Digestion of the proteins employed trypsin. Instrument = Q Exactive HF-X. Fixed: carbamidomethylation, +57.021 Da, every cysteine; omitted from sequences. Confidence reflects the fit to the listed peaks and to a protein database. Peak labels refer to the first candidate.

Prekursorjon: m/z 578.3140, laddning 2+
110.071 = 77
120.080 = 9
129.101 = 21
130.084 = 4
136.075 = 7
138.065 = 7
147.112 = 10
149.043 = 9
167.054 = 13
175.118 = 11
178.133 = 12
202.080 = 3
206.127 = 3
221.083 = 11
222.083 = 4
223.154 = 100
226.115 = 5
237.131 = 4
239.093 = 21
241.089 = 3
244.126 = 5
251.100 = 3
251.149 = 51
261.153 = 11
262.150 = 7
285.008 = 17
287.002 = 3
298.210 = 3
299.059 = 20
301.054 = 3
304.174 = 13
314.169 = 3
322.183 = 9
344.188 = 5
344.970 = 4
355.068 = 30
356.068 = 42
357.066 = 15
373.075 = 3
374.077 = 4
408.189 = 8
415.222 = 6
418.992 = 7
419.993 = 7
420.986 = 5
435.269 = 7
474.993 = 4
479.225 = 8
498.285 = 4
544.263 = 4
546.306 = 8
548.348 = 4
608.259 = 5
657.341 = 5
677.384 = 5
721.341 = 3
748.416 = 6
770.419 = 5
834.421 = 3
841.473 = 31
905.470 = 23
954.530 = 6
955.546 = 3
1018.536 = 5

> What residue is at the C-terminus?
Lysine (K)

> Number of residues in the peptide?
A total of 10 residues.

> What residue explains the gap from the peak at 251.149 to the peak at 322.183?
Here the gap is 71.034, a match for alanine (A) with its residue mass of 71.037.

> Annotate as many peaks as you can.
147.11: y1 | 261.15: y2 | 408.19: y3 | 479.23: y4 | 905.47: y8 | 251.15: b2 | 322.18: b3 | 435.27: b4 | 548.35: b5 | 129.10: y1-H2O | 130.08: y1-NH3 | 244.13: y2-NH3 | 344.19: y3-CH4SO | 841.47: y8-CH4SO | 304.17: b3-H2O | 223.15: a2 | 546.31: prec-CH4SO++ | 298.21: internal IAL | 314.17: internal LEA | 110.07: H immonium

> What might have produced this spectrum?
{"HIALLEAM[Oxidation]NK": 0.99}

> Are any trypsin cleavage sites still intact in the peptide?
Count: 0.